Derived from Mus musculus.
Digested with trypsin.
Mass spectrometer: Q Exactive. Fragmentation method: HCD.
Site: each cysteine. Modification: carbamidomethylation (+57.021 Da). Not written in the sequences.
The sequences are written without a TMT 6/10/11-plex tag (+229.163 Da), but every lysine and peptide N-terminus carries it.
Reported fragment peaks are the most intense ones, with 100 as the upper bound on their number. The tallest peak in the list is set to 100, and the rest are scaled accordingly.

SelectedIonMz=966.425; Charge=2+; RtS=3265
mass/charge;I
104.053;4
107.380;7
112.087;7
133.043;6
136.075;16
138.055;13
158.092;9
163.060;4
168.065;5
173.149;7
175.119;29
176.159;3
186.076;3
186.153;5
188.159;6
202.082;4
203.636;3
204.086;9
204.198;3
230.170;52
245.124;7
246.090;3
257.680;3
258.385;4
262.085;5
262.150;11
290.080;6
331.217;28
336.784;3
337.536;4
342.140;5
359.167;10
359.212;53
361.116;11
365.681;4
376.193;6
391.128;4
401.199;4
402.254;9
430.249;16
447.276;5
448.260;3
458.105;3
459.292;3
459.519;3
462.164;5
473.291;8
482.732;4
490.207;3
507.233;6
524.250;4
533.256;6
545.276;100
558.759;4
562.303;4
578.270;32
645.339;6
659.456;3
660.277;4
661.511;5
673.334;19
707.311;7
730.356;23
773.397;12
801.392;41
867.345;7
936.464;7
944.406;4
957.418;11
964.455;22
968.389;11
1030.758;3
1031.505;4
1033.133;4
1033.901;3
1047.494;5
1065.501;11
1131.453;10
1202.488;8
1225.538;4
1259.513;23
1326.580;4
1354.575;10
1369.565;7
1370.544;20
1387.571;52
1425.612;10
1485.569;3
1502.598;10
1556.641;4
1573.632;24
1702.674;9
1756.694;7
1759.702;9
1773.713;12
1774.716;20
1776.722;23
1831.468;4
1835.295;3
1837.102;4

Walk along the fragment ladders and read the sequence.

The precursor is at m/z 966.425, its charge is 2+, and its neutral mass is 1930.835 Da.

We read the y series from the C-terminus, starting from water plus a proton (19.018):
y1 175.119: +156.101 = R
y2 262.150: +87.031 = S
y3 376.193: +114.043 = N
y4 507.233: +131.040 = M
y5 578.270: +71.037 = A
y6 707.311: +129.041 = E
y7 867.345: +160.034 = C(+57.02)
y8 968.389: +101.044 = T
y9 1131.453: +163.064 = Y
y10 1202.488: +71.035 = A
y11 1259.513: +57.025 = G
y12 1387.571: +128.058 = Q
y13 1502.598: +115.027 = D
y14 1573.632: +71.034 = A
Intact peptide (MH+) less the final y ion: 358.21 = E with the terminal +229.16

b ions: N-terminus first, starting mass one proton (1.007):
b1 359.212: +358.205 = E with the terminal +229.16
b2 430.249: +71.037 = A
b3 545.276: +115.027 = D
b4 673.334: +128.058 = Q
b5 730.356: +57.022 = G
b6 801.392: +71.036 = A
b7 964.455: +163.063 = Y
b8 1065.501: +101.046 = T
b9 1225.538: +160.037 = C(+57.02)
b10 1354.575: +129.037 = E
b11 1425.612: +71.037 = A
b12 1556.641: +131.029 = M
Delta (MH+ - H2O - last b): 357.19 = a gap that this step does not resolve

The match is EADQGAYTCEAMNSR (calculated mass 1930.835 Da).

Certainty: confident
Peak annotations: 104.053: M immonium, 112.087: R-NH3 immonium, 133.043: C(cam) immonium, 136.075: Y immonium, 158.092: y1-NH3, 175.119: y1, 202.082: internal NS, 230.170: whole tag, 245.124: y2-NH3, 246.090: internal MN, 262.085: internal TC, 262.150: y2, 290.080: internal CE, 331.217: a1, 359.167: y3-NH3, 359.212: b1, 361.116: internal CEA, 376.193: y3, 391.128: internal TCE, 402.254: a2, 430.249: b2, 462.164: internal TCEA, 490.207: y4-NH3, 507.233: y4, 545.276: b3, 578.270: y5, 645.339: a4, 673.334: b4, 707.311: y6, 730.356: b5, 773.397: a6, 801.392: b6, 867.345: y7, 936.464: a7, 957.418: parent-H2O++, 964.455: b7, 968.389: y8, 1047.494: b8-H2O, 1065.501: b8, 1131.453: y9, 1202.488: y10, 1225.538: b9, 1259.513: y11, 1326.580: a10, 1354.575: b10, 1369.565: y12-H2O, 1370.544: y12-NH3, 1387.571: y12, 1425.612: b11, 1485.569: y13-NH3, 1502.598: y13, 1556.641: b12, 1573.632: y14